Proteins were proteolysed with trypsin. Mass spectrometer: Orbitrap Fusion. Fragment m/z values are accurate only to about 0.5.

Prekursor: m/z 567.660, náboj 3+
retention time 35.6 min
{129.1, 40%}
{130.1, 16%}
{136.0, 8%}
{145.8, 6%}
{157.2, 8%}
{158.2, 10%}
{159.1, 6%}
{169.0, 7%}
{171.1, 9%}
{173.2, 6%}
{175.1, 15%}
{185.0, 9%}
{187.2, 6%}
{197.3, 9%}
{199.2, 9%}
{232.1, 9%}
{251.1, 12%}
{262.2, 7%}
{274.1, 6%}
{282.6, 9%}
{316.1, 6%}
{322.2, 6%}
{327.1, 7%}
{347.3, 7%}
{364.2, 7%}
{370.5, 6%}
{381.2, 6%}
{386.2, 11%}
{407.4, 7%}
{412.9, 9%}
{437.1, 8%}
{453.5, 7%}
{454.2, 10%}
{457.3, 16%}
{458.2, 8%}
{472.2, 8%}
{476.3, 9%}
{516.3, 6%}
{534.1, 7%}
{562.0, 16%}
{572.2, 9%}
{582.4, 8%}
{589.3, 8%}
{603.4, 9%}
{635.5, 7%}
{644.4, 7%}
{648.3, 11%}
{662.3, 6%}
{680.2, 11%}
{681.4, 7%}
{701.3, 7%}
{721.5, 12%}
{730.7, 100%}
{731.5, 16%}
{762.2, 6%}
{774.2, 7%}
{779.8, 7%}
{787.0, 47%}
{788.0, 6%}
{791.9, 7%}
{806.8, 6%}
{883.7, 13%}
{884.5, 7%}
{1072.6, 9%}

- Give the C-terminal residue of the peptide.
  Arginine, symbol R.

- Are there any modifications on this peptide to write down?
  No, nothing to report.

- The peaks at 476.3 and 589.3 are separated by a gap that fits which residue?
  Gap of 113.0 observed, consistent with residue mass 113.1 for leucine or isoleucine (L/I).

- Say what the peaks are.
  y1-H2O (157.2), y1-NH3 (158.2), y1 (175.1), y2 (262.2), y4 (476.3), parent-H2O^3 (562.0), y5 (589.3), y13^2 (680.2), y14-H2O^2 (721.5), y14^2 (730.7), y15^2 (787.0)

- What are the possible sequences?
  KITGLREEGGALTLSR [high, 99%]

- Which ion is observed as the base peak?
  Assignment for m/z 730.7: y14^2, i.e. the last 14 residues (TGLREEGGALTLSR), charge 2+.